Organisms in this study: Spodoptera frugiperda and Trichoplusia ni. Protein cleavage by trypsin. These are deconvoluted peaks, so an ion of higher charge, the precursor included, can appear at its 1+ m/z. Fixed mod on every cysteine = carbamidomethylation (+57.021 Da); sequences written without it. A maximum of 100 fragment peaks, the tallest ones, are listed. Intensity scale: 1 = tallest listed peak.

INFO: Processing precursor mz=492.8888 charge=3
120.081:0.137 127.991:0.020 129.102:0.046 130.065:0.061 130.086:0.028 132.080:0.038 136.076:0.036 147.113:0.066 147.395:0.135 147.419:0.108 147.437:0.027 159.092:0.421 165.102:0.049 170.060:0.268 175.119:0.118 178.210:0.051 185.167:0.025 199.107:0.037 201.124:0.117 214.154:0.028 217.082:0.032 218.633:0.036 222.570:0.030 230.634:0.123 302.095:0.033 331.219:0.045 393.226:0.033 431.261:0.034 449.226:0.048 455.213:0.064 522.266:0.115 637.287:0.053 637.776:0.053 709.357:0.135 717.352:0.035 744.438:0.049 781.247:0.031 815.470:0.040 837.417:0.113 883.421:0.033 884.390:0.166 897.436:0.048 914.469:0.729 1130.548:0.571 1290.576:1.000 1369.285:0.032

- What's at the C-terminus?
  Arginine (R)

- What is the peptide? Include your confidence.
    WCSEPELDERR [firm]

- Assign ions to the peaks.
  159.09 immonium W
175.12 y1
217.08 internal SE
230.63 y3^2
331.22 y2
449.23 y7-NH3^2
455.21 internal PELD
522.27 y8^2
637.29 y10-NH3^2
897.44 y7-NH3
914.47 y7
1130.55 y9
1290.58 y10

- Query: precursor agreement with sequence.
  Calculated m/z: 492.8894; error: -1.2 ppm.

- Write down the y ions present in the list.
  y1, y2, y3, y7, y8, y9 and y10.

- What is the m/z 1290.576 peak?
  The peak at m/z 1290.576 is the ion y10, which here means the last 10 residues (CSEPELDERR), charge 1+.

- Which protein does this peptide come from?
  Cytochrome c1, heme protein, mitochondrial (LOC113498160, A0A7E5VZW6, Trichoplusia ni), residues 257 to 267.